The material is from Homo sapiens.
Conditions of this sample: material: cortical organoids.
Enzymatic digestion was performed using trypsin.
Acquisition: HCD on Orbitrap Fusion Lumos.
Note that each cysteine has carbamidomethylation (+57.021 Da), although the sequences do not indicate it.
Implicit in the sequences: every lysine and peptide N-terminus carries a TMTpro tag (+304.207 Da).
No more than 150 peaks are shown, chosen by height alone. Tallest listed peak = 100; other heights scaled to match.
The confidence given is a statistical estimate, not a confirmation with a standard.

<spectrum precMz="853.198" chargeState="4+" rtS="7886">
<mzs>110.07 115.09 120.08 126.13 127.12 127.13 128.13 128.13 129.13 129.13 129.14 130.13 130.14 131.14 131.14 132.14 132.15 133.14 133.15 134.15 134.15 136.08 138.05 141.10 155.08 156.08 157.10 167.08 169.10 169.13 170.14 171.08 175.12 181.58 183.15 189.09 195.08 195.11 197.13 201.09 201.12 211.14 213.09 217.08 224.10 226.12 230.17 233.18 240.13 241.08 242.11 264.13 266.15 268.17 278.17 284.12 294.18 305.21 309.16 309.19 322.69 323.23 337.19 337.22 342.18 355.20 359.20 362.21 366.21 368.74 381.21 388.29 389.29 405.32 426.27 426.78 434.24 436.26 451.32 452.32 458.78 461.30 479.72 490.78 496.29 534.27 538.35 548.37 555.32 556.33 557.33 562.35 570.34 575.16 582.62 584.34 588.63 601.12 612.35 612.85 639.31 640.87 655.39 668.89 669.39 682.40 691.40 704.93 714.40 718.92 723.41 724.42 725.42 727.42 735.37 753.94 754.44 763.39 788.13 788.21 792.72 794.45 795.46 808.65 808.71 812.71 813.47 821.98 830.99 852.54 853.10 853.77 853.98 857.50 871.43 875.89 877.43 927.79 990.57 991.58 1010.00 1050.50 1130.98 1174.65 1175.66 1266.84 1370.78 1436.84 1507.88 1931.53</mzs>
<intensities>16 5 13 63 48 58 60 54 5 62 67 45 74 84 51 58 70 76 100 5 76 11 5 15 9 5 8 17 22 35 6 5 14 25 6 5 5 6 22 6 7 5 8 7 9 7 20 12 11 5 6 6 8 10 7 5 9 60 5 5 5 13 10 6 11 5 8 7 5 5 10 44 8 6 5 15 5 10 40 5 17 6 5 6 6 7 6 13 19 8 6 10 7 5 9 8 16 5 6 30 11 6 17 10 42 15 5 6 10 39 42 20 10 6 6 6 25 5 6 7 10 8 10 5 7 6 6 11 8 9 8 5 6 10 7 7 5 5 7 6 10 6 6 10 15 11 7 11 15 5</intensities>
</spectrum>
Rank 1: KDEWGLVAPIS(+79.97)PGPLT(+79.97)PM(+15.99)REK
ID confidence: very high
Modified residues: phosphorylation on S11, phosphorylation on T16 and oxidation on M18 | Bond coverage: 10 of 20 | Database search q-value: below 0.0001 | Protein: Microtubule-associated protein 2 (MAP2, P11137) | Location: 275-295 | Protein's organism: Homo sapiens | Observed mass: 3408.763 Da
Identified fragments:
- 133.15: tag reporter
- 131.14: tag reporter
- 134.15: tag reporter
- 133.14: tag reporter
- 130.14: tag reporter
- 132.15: tag reporter
- 129.14: tag reporter
- 126.13: tag reporter
- 129.13: tag reporter
- 128.13: tag reporter
- 305.21: cleaved tag
- 132.14: tag reporter
- 127.13: tag reporter
- 128.13: tag reporter
- 131.14: tag reporter
- 127.12: tag reporter
- 130.13: tag reporter
- 669.39: b6^2
- 451.32: y1
- 718.92: b7^2
- 612.85: b5^2
- 754.44: b8^2
- 458.78: y5-64^2
- 426.78: b2^2
- 1507.88: b8
- 1436.84: b7
- 562.35: y2-18
- 714.40: y10-98^2
- 268.17: VAP internal
- 584.34: b4^2
- 794.45: b9-17^2
- 490.78: y5^2
- 368.74: y3^2
- 452.32: y1 isotope
- 129.13: tag reporter
- 763.39: y10^2
- 134.15: tag reporter